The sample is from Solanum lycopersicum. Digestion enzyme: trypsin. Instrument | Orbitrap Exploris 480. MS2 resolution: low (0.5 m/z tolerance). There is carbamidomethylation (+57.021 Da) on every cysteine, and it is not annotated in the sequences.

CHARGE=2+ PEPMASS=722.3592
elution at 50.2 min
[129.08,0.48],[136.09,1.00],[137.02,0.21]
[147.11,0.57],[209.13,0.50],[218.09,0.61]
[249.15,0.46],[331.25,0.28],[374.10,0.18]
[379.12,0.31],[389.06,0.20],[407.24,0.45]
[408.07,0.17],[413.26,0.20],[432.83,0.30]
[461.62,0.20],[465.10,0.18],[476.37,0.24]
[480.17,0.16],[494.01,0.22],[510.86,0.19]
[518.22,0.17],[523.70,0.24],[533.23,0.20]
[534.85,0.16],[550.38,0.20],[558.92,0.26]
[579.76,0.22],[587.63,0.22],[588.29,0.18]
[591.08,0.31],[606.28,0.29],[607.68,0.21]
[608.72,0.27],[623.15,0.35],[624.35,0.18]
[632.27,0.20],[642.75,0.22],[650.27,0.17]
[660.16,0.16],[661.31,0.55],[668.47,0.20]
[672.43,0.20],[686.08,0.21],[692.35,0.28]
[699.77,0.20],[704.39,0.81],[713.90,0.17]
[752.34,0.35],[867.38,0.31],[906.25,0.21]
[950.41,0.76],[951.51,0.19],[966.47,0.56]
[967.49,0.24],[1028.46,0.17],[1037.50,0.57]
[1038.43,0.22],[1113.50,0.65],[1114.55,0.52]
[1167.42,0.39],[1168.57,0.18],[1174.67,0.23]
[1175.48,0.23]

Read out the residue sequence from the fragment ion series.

Precursor m/z 722.3592 at 2+ works out to 1442.704 Da neutral mass.

From the C-terminus, the y series, with water plus one proton (19.018) as its origin:
y1 147.11: +128.09 = K/Q
y2 218.09: +70.98 = A
y3 331.25: +113.16 = L/I
y 752.34: +421.09 = an unresolved gap
y 867.38: +115.04 = D
y 966.47: +99.09 = V
y 1037.50: +71.03 = A
y 1174.67: +137.17 = H
From the last y ion up to MH+: 269.04 = possibly L/I + R (order not shown)

The b-ion series, read from the N-terminus, with a start of 1.007 (one proton):
b 407.24: +406.23 = an unresolved gap
b 692.35: +285.11 = possibly E + R, or V + W (order not shown)
b 950.41: +258.06 = a gap consistent with E + E
b 1113.50: +163.09 = Y
What remains between the final b ion and the whole peptide (MH+, less water)? 312.20 = a gap consistent with R + R

Sequence with mass gaps: (269.04 Da)HAVD(258.06 Da)YLA(K/Q). I and L are not distinguished.

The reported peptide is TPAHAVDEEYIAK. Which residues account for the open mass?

Gap 269.04 -> TPA (269.138)
Gap 258.06 -> EE (258.085)
Peptide mass: 1442.704 Da (calculated).

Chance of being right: 99%
Marked peaks:
136.09 → immonium Y
950.41 → b9
1113.50 → b10
218.09 → y2
1037.50 → y9
147.11 → y1
966.47 → y8
1114.55 → b10 13C
129.08 → y1-H2O
407.24 → b4
752.34 → y6
623.15 → y11++ or y5
867.38 → y7
606.28 → y5-NH3
331.25 → y3
692.35 → b7
967.49 → y8 13C
1174.67 → y10
1038.43 → y9 13C
951.51 → b9 13C
408.07 → b4 13C